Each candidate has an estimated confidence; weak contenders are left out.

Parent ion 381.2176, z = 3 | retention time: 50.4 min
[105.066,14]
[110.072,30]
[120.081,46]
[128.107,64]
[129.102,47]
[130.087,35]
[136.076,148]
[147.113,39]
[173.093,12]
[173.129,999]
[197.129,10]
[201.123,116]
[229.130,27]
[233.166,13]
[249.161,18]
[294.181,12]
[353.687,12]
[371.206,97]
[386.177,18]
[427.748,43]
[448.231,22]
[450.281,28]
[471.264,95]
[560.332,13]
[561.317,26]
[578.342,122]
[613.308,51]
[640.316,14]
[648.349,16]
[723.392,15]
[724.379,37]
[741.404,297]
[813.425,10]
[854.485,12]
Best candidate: SISLYQRFK (confidence 99%)
Modifications: none; Formula: C53H84N14O14; Calculated mass: 1140.6291 Da; Precursor mass error: +1.6 ppm; Matched intensity: 87%; Protein match: Protein FAM210A (Fam210a, Q8BGY7); Taxon: Mus musculus; Neutral mass: 1140.631 Da; Order not shown by the fragments: S1-I2
Labelled peaks:
120.081,Imm-F
129.102,y1-H2O
130.087,y1-NH3
136.076,Imm-Y
147.113,y1
173.129,a2
201.123,b2
294.181,y2
371.206,y5++
427.748,y6++
448.231,int. YQR
450.281,y3
471.264,y7++
560.332,y4-H2O
561.317,y4-NH3
578.342,y4
724.379,y5-NH3
741.404,y5
854.485,y6

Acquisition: This one is from Mus musculus. The sample: strain: C57BL/10J; extract: SDS lysate, MED FASP LysC and trypsin digest. The proteins had been digested by trypsin. Mass spectrometer Q Exactive HF, fragmentation HCD.